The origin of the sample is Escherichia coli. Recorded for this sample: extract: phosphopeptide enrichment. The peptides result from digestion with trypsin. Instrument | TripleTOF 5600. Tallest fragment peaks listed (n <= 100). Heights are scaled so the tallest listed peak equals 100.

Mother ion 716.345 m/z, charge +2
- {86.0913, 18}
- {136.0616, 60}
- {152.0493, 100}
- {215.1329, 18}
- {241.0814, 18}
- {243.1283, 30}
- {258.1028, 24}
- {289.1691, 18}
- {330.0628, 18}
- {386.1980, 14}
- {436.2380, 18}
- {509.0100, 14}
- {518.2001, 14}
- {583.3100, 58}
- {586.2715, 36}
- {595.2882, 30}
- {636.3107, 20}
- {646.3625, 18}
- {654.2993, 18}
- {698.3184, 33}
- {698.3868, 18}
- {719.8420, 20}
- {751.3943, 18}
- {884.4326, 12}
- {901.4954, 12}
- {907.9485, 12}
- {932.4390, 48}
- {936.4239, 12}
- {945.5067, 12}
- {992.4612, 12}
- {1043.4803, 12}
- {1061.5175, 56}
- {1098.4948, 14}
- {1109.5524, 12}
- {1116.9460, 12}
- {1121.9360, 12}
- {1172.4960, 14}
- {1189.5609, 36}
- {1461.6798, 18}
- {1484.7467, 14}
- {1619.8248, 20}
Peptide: IEQESFDFFNR
How sure: 90%
Modifications: none; Chemical formula: C65H90N16O21; Monoisotopic mass: 1430.6466 Da; From protein: Thymidylate kinase (tmk, Q8X8H6); Position in protein: 159-169; Organism: Escherichia coli; Neutral mass: 1430.675 Da; Order taken from the database: I1-E4, S5-F6, F9-R11
Annotated peaks:
436.2380: y3
583.3100: y4
586.2715: y9-H2O^2
698.3184: y5
932.4390: y7
1172.4960: y9-NH3